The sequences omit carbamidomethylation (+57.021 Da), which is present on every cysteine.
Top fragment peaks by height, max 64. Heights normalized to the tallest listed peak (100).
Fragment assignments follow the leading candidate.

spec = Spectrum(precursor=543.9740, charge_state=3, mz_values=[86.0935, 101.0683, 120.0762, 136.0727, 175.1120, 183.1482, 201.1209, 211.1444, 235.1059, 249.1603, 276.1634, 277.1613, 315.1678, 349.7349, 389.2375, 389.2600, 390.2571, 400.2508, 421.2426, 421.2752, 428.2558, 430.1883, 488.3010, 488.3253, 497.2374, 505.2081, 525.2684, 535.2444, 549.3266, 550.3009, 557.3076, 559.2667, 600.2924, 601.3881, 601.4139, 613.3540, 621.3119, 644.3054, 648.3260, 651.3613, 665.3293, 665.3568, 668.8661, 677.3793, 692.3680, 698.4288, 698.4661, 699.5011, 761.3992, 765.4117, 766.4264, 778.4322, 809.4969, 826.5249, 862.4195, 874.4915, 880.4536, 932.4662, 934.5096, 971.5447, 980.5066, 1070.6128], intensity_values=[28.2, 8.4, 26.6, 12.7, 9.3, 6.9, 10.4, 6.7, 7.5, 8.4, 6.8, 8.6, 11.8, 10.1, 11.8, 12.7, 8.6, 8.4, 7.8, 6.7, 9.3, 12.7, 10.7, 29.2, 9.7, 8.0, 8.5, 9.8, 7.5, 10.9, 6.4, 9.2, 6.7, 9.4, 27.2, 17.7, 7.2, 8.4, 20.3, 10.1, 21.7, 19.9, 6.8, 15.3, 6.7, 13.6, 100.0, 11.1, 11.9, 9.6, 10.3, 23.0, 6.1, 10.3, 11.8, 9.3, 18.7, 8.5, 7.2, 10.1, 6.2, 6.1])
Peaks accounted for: 698.4661 y6 | 488.3253 y4 | 601.4139 y5 | 389.2600 y3 | 315.1678 b4 | 201.1209 b2 | 826.5249 y7 | 349.7349 y6++ | 428.2558 b5 | 525.2684 b6-H2O | 932.4662 b9 | 505.2081 internal DFNQ | 276.1634 y2 | 809.4969 y7-NH3 | 1070.6128 y9-NH3
Possible identities:
  LSGGIDFNQPLVITR [confident]
Mods: none
Chemical formula: C73H120N20O22
Theoretical neutral mass: 1628.8886 Da
Precursor mass error: +7.1 ppm
Share of listed intensity explained: 33%
Bonds covered: 9 of 14
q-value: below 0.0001
Precursor neutral mass: 1628.900 Da
Residues whose order the peaks leave open: L1-S2, D6-N8, T14-R15

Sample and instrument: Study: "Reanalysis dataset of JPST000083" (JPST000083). This one is from Homo sapiens. Deep proteome profiling of a human induced pluripotent stem cell line by single-shot LC-MS/MS on a two-meter monolithic silica C18 capillary column without prefractionation. there are no experimental groups. The sample: strain: 414C2 induced pluripotent stem cell line; material: cells. Protease used: trypsin. Data acquired on TripleTOF 5600.